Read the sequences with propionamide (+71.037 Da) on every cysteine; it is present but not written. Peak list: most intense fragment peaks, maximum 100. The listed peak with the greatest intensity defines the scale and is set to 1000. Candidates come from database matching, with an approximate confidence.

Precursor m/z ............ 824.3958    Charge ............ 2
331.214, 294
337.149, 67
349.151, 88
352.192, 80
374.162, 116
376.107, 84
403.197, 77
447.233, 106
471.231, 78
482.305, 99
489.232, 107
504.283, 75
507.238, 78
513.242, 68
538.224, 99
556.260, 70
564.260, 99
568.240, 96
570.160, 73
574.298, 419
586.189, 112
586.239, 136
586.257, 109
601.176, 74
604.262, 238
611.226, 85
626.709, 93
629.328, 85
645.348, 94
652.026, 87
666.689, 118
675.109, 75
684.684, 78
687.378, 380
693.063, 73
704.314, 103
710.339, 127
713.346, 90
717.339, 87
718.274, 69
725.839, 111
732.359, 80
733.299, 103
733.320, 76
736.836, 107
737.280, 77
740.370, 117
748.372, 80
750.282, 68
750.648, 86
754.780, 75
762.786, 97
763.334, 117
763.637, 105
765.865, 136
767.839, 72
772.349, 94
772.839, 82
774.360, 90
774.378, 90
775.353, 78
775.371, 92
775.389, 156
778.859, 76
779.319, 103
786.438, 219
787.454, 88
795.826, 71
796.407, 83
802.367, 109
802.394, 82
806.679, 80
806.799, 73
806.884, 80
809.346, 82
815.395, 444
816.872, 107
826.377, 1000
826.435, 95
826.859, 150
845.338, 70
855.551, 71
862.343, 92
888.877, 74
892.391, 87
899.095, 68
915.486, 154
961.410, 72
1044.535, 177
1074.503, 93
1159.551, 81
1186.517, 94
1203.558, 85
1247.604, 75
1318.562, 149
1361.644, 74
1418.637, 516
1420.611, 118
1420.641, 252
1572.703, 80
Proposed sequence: TKGDSDEEVIQDGVR
Confidence in the match: firm, 99%
Mods: none
Bond coverage: 9 of 14
Organism: Homo sapiens
Peak assignments:
mz,ion
1418.64,y13
815.40,prec-H2O^2
574.30,y5
687.38,y6
331.21,y3
604.26,b6
786.44,y7
1044.54,y9
915.49,y8
586.24,b6-H2O
489.23,b5
733.30,b7
1074.50,b10
862.34,b8
1159.55,y10
1361.64,y12
961.41,b9

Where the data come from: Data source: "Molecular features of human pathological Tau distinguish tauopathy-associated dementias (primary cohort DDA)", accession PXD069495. Species sampled: Homo sapiens. Conditions of this sample: material: cerebral cortex; clinical group: chronic traumatic encephalopathy; extract: sarkosyl-insoluble fraction. The proteins underwent trypsin digestion. Recorded on timsTOF Pro.